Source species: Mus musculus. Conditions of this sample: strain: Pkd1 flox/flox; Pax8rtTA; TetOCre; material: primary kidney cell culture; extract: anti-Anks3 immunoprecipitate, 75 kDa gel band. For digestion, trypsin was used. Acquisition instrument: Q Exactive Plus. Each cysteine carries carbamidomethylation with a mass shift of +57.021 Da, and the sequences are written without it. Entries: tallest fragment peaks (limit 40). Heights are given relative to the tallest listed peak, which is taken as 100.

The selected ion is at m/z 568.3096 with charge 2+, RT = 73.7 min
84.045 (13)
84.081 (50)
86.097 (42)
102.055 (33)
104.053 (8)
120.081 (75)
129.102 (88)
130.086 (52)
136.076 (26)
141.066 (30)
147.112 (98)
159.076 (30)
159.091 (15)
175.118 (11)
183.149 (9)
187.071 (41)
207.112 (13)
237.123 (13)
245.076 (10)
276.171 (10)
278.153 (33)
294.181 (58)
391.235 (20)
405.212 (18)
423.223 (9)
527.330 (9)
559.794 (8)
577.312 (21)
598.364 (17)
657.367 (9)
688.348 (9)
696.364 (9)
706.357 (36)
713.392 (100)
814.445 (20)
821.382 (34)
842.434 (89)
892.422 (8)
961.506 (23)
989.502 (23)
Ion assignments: {"b7": 713.392, "y1": 147.112, "b8": 842.434, "y1-H2O": 129.102, "imm F": 120.081, "y2": 294.181, "y1-NH3": 130.086, "imm K-NH3": 84.081, "imm L/I": 86.097, "int. AD": 187.071, "imm E": 102.055, "int. AD-CO": 159.076, "a9": 961.506, "b9": 989.502, "a8": 814.445, "y3-H2O": 405.212, "b6": 598.364, "imm E-H2O": 84.045, "y2-H2O": 276.171, "int. DE": 245.076, "b5": 527.330, "y3": 423.223, "b7-NH3": 696.364, "parent-NH3 2+": 559.794}
Top hit: RLGSLADEFK
Confidence: 99%
Monoisotopic mass: 1134.6033 Da; Precursor error: +1.2 ppm; Intensity explained: 76%; Bonds covered: 5 of 9; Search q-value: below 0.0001; From protein: X-ray repair cross-complementing protein 6 (Xrcc6, P23475); Residues: 515-524; Taxon: Mus musculus; Observed mass: 1134.605 Da; Order not fixed by the main ion series: R1-L5